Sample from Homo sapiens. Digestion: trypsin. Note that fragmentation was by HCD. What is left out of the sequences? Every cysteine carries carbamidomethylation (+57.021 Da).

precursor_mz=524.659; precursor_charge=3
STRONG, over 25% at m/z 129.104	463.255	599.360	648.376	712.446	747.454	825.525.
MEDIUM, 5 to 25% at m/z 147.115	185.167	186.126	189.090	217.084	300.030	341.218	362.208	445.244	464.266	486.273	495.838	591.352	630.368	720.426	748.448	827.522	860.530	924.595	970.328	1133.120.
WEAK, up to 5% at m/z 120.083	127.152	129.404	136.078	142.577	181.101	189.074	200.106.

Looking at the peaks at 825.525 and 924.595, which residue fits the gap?
The step is 99.070; valine (V) has residue mass 99.068 and matches it.

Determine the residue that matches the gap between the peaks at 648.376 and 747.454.
The spacing of 99.078 matches valine (V), whose residue mass is 99.068.

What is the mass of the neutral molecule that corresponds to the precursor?
1570.955 Da, the result of (m/z minus 1.00728) times 3.

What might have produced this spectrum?
SELRIILVGKTGTGK
Posterior probability: 0.99

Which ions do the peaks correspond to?
ion	m/z
y1	147.115
y4	362.208
y5	463.255
y6	591.352
y7	648.376
y8	747.454
y9	860.530
b2	217.084
b4	486.273
b5	599.360
b6	712.446
b7	825.525
b8	924.595
y1-18	129.104
y2-18	186.126
y5-18	445.244
y7-18	630.368
a2	189.090

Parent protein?
GTPase IMAP family member 2 (GIMAP2, Q9UG22), residues 21 to 35.

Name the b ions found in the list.
b2, b4, b5, b6, b7 and b8.